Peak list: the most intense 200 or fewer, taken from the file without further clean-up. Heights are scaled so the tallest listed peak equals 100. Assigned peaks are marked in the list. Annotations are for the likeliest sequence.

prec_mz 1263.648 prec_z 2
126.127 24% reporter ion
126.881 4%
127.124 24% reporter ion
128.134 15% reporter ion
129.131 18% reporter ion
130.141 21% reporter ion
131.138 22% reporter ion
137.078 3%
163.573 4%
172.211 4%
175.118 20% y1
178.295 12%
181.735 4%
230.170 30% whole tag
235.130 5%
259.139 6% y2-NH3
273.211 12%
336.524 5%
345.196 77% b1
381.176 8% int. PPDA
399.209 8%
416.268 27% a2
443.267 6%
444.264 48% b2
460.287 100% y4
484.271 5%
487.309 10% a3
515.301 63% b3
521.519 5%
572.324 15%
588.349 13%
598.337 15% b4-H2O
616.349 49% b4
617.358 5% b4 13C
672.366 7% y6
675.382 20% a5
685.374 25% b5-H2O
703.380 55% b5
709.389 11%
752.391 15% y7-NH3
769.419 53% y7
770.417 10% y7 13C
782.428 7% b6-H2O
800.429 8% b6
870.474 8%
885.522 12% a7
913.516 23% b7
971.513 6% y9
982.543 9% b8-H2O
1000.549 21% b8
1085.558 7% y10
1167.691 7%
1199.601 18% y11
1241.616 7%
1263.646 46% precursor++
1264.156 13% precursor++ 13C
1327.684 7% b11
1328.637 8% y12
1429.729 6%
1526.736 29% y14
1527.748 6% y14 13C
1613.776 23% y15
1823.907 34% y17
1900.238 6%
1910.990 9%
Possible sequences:
- [+229.1629]-DVATSPISPTENNTTPPDALTR (prob. 0.99)
Bond coverage: 16 of 21
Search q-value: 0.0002

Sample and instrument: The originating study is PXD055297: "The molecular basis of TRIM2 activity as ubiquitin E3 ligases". Species listed for the study: Homo sapiens and Mus musculus. The study identifies ubiquitination substrates of the E3 ligase TRIM2 with ubiquitin-specific proximity labelling and TMT proteomics in transfected HEK293-T cells, maps TMEM106B ubiquitination sites and interactors, and profiles the full proteome of wild type versus TRIM2/TRIM3 double knockout mouse stem cell-derived neurons. The sample: method: TMT isobaric labelling, high pH reversed-phase fractionation, nanoLC-MS/MS DDA; fraction: fraction 7. The digestion used trypsin. Peptide fragmentation: HCD.